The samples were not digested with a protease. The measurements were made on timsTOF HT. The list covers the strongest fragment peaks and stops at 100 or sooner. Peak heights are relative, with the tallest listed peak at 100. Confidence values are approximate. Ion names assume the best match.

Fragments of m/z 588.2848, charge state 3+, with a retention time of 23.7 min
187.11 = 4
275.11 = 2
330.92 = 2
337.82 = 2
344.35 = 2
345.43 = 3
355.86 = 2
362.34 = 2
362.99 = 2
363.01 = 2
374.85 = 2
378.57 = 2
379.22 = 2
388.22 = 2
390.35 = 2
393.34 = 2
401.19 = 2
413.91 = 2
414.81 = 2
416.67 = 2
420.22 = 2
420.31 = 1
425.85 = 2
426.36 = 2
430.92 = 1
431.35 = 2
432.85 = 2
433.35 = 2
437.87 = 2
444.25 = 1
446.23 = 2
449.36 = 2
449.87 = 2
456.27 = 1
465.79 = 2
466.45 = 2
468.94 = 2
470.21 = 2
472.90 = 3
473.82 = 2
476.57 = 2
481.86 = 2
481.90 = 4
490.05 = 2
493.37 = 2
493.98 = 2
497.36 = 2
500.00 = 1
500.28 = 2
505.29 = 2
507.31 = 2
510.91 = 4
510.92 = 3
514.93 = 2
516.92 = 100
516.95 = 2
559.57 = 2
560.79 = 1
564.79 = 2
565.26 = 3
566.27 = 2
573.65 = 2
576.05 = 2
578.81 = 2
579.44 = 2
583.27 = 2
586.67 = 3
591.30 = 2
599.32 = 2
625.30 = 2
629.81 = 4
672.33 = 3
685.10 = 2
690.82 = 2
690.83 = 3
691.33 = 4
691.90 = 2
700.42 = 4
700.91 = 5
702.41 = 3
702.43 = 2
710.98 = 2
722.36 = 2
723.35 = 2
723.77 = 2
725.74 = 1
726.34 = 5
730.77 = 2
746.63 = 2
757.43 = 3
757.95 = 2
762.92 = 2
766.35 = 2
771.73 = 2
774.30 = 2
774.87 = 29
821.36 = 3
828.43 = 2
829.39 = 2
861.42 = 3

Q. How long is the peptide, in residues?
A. 15 residues.

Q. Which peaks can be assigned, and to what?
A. 187.11 [a2] | 379.22 [y6-H2O^2+] | 388.22 [y6^2+] | 420.22 [y3] | 516.92 [y13^3+] | 566.27 [y9-NH3^2+] | 625.30 [y10^2+] | 690.83 [y11^2+] | 691.33 [y11^2+ isotope] | 726.34 [y12^2+] | 757.43 [y6-H2O] | 766.35 [y13-NH3^2+] | 774.87 [y13^2+] | 829.39 [b14^2+]

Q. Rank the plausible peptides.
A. DVPAMTEEDKNIKWS
Estimated confidence: high